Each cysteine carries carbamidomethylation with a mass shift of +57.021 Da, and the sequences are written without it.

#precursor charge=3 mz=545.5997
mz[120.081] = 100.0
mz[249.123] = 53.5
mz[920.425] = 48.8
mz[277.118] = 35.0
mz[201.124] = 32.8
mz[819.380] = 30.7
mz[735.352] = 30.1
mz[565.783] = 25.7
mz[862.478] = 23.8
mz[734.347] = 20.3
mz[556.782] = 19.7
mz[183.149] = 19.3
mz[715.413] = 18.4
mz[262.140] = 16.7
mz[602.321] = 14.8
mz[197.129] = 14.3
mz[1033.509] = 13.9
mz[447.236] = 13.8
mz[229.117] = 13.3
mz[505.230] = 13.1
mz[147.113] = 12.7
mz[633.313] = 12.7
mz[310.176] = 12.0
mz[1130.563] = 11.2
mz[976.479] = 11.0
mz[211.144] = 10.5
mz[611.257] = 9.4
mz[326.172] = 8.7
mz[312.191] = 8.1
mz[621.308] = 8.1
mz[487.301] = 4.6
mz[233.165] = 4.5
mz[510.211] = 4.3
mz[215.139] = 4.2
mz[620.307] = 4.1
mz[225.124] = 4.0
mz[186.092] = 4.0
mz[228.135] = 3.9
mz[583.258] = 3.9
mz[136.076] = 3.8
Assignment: FELDPLTGEWHYK (prob. 99%)
Molecular formula: C78H107N17O22
Error: -0.2 ppm
Backbone bonds with an ion: 9 of 12
Protein: Oxysterol-binding protein-related protein 8 (OSBPL8, Q9BZF1)
Protein positions: 732-744
Observed mass: 1633.777 Da
Order not shown by the fragments: F1-E2, L3-D4, G8-E9
Ion assignments:
  120.081 imm(F)
  136.076 imm(Y)
  147.113 y1
  183.149 int(PL-CO)
  197.129 int(LT-H2O)
  201.124 int(LD-CO)
  211.144 int(PL)
  215.139 int(LT)
  229.117 int(LD)
  249.123 a2
  277.118 b2
  310.176 y2
  312.191 int(PLT)
  326.172 int(LDP)
  447.236 y3
  505.230 b4
  510.211 int(GEWH)
  556.782 y9-H2O²⁺
  565.783 y9²⁺
  633.313 y4
  735.352 y12-H2O²⁺
  819.380 y6
  920.425 y7
  1033.509 y8
  1130.563 y9

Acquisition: The sample was sourced from Homo sapiens. Recorded for this sample: run type: fraction series; strain: Hep3B; material: cells; health: hepatocellular carcinoma; method: Q Exactive, data-dependent LC-MS/MS; fraction: fraction 6. The fragmentation method was HCD.